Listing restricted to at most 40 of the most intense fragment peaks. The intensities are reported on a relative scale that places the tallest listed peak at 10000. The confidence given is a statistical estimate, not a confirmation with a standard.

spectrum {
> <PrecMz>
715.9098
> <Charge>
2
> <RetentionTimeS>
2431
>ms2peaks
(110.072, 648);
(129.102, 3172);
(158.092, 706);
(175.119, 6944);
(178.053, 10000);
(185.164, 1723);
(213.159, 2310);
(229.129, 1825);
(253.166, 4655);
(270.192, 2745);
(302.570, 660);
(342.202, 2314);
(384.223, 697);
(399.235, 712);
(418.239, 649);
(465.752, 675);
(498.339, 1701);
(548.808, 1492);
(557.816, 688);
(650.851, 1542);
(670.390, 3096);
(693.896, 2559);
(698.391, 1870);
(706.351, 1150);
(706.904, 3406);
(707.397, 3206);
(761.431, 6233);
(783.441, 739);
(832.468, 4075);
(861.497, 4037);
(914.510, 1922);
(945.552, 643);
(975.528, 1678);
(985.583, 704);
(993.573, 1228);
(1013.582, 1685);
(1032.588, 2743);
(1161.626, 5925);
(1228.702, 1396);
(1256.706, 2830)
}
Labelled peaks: 175.12 y1 +R; 418.24 y4 +TAA; 761.43 y7 +PFV; 832.47 y8 +A; 945.55 y9 +L; 1032.59 y10 +S; 1161.63 y11 +E; 270.19 b2 +LR; 399.24 b3 +E; 670.39 b6 +SLA; 384.22 b7++ +P; 914.51 b8 +F; 1013.58 b9 +V; 557.82 b10++ +T; 1256.71 b12 +AA; 158.09 y1-NH3; 229.13 y2-NH3; 650.85 y12-NH3++; 253.17 b2-NH3; 548.81 b10-H2O++; 985.58 a9; 1228.70 a12; 706.90 parent-H2O++; 707.40 parent-NH3++
Shortlist:
#1 LRESLAPFVTAAR, 99%
Error: +0.6 ppm
Share of listed intensity explained: 62%
Backbone bonds with an ion: 10 of 12
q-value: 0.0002

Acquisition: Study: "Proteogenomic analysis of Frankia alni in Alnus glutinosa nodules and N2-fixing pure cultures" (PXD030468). organism=Frankia alni. Experimental condition: strain: ACN14a. Digested with trypsin. These spectra were measured on Q Exactive HF.